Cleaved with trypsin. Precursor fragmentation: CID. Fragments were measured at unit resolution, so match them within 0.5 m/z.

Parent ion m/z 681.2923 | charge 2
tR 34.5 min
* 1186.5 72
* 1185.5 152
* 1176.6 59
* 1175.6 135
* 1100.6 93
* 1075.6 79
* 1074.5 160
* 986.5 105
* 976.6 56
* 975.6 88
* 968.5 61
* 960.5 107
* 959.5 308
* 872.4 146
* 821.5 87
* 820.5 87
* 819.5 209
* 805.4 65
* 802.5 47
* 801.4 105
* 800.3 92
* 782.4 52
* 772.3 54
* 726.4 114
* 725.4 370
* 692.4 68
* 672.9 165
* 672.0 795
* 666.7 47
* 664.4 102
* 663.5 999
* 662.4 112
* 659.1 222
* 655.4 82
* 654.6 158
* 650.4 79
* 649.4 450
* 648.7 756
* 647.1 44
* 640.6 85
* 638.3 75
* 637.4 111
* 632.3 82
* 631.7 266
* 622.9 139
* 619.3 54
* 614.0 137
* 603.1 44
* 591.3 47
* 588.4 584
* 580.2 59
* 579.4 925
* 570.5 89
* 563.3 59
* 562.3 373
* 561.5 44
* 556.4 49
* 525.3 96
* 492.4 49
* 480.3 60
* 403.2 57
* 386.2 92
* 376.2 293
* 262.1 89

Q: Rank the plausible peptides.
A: VSTDSM[+15.9949]YWNSR - 0.99

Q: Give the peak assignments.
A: 262.1 is y2; 376.2 is y3; 562.3 is y4; 725.4 is y5; 872.4 is y6; 959.5 is y7; 480.3 is y7^2+; 1074.5 is y8; 1175.6 is y9; 588.4 is y9^2+; 403.2 is b4; 637.4 is b6; 800.3 is b7; 986.5 is b8; 1100.6 is b9; 579.4 is y9-18^2+; 386.2 is b4-17; 619.3 is b6-18; 782.4 is b7-18; 968.5 is b8-18; 772.3 is a7; 672.0 is parent-18^2+; 563.3 is y4 isotope; 726.4 is y5 isotope; 960.5 is y7 isotope; 1075.6 is y8 isotope; 1176.6 is y9 isotope

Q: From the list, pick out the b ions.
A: b4, b6, b7, b8 and b9.

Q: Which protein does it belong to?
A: Dipeptidase (SAMN02745229_02002, A0A1M5Z768, Butyrivibrio fibrisolvens), residues 382 to 392.

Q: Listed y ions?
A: y2, y3, y4, y5, y6, y7, y8 and y9.